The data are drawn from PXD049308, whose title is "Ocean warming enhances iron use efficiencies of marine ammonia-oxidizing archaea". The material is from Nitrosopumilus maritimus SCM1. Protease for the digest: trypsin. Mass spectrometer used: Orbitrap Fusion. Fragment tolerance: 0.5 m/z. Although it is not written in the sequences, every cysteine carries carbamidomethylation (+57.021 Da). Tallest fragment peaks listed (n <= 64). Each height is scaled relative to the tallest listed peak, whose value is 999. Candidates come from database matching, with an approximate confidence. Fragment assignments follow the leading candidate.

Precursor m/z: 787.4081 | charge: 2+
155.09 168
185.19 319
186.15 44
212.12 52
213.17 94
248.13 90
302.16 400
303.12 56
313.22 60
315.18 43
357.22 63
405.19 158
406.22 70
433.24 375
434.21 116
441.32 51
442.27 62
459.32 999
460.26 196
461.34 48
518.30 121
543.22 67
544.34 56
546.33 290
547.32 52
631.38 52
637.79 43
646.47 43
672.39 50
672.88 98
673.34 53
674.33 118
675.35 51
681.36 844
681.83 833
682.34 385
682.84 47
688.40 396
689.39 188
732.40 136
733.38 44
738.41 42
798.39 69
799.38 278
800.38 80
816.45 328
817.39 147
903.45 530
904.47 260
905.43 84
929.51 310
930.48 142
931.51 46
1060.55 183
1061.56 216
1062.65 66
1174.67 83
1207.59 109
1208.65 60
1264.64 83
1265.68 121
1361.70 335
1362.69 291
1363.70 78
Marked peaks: {"a2": 185.19, "b2": 213.17, "y2": 248.13, "y4-H2O": 441.32, "y4-NH3": 442.27, "y4": 459.32, "y4 isotope": 460.26, "y6": 631.38, "y13-H2O++": 672.39, "y13++": 681.36, "y7": 688.40, "y7 isotope": 689.39, "y8-H2O": 798.39, "y8-NH3": 799.38, "y8-NH3 isotope": 800.38, "y8": 816.45, "y8 isotope": 817.39, "y9": 929.51, "y9 isotope": 930.48, "y10": 1060.55, "y11": 1207.59, "y11 isotope": 1208.65, "y12": 1264.64, "y13": 1361.70, "y13 isotope": 1362.69}
Possible peptides:
- VIPGFMIQGGDPNTK (almost certain)
Monoisotopic mass: 1572.7970 Da
Precursor mass error: +2.9 ppm
Bond coverage: 10 of 14
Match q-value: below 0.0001
Species: Nitrosopumilus maritimus
Observed mass: 1572.802 Da
Order not shown by the fragments: V1-I2, G10-D11, P12-N13, T14-K15